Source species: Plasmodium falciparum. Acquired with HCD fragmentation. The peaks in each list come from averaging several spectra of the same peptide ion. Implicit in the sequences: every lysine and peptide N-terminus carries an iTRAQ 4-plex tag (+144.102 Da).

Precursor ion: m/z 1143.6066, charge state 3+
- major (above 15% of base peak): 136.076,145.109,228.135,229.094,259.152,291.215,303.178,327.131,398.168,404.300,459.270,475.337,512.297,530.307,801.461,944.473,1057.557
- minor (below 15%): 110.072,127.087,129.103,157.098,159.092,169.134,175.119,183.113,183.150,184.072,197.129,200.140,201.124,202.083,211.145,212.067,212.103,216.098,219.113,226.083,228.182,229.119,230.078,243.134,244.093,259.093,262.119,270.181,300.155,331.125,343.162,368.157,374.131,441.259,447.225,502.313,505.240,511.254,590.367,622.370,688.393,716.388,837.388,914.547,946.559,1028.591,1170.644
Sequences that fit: {"NISAWNNILENNNSIFALDINLPNDAIK": "99%"}
Mods: only the fixed ones; Theoretical neutral mass: 3427.7980 Da; Stretches of unproven order: I2-S3, E10-I20, P23-N24
Annotation: 145.109 [cleaved tag] | 159.092 [imm W] | 183.113 [int. IS-H2O] | 183.150 [int. LP-CO] | 184.072 [int. NS-H2O] | 200.140 [int. NI-CO] | 201.124 [int. IS] | 202.083 [int. NS] | 211.145 [int. LP] | 212.103 [int. PN] | 216.098 [int. EN-CO] | 219.113 [int. FA] | 226.083 [int. EN-H2O] | 228.135 [int. NI] | 229.094 [int. NN] | 229.119 [int. LD] | 230.078 [int. ND] | 243.134 [int. LE] | 244.093 [int. EN] | 259.152 [b1] | 291.215 [y1] | 300.155 [int. ALD] | 327.131 [int. PND] | 343.162 [int. DIN] | 398.168 [int. PNDA] | 404.300 [y2] | 441.259 [b3-H2O] | 447.225 [int. FALD] | 459.270 [b3] | 475.337 [y3] | 502.313 [a4] | 511.254 [int. PNDAI] | 512.297 [b4-H2O] | 530.307 [b4] | 590.367 [y4] | 688.393 [a5] | 716.388 [b5] | 801.461 [y6] | 914.547 [y7] | 944.473 [b7] | 1028.591 [y8] | 1057.557 [b8] | 1170.644 [b9]